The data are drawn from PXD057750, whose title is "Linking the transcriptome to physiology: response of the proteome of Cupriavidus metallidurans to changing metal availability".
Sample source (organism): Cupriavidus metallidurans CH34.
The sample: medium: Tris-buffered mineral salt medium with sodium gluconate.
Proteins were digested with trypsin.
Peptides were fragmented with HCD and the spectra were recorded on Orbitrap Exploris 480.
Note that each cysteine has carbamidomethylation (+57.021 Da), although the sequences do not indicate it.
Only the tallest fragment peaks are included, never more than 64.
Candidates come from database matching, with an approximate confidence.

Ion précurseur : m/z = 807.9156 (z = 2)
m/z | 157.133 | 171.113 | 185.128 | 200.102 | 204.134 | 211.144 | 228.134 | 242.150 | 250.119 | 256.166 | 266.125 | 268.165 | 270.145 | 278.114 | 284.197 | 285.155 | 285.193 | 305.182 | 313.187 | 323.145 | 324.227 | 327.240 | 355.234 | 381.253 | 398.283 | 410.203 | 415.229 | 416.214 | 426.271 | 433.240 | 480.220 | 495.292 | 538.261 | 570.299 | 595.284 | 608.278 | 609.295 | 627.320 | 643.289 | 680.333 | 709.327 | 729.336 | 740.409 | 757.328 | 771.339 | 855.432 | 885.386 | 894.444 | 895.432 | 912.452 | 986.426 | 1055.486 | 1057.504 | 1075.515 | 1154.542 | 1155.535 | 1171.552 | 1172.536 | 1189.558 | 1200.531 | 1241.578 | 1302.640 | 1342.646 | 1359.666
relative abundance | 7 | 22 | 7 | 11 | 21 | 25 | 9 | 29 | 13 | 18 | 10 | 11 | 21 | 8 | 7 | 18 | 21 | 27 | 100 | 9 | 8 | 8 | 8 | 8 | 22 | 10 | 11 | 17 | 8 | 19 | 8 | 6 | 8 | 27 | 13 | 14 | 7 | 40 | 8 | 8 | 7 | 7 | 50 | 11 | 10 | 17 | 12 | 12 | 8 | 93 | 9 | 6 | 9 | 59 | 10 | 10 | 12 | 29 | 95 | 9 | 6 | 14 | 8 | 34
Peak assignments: y(2) +GK 204.134; y(3) +T 305.182; y(4) +Q 433.240; y(5) +H 570.299; y(6) +G 627.320; y(7) +L 740.409; y(8) +D 855.432; y(9) +G 912.452; y(10) +Y 1075.515; y(10)(2+) 538.261; y(11) +N 1189.558; y(11)(2+) 595.284; y(12) +I 1302.640; y(13) +G 1359.666; y(13)(2+) 680.333; b(3) +AAL 256.166; b(4) +G 313.187; b(5) +I 426.271; y(4)-18 415.229; y(4)-17 416.214; y(9)-18 894.444; y(9)-17 895.432; y(10)-18 1057.504; y(11)-18 1171.552; y(11)-17 1172.536; y(13)-17 1342.646; a(4) 285.193; int. AL-28 157.133; int. LG 171.113; int. AL 185.128; int. IN 228.134; int. ALG 242.150; int. NY-28 250.119; int. HQ 266.125; int. NY 278.114; int. LGI 284.197; int. GIN 285.155; int. GHQ 323.145; int. ALGI 355.234
Match: AALGINYGDLGHQTGK (99%)
Modifications: none
Calculated mass: 1613.8162 Da
Matched intensity: 78%
Bonds covered: 12 of 15
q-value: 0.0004
Species: Cupriavidus metallidurans
Cleavage: one end was not made by the enzyme
Stretches of unproven order: A1-L3, G15-K16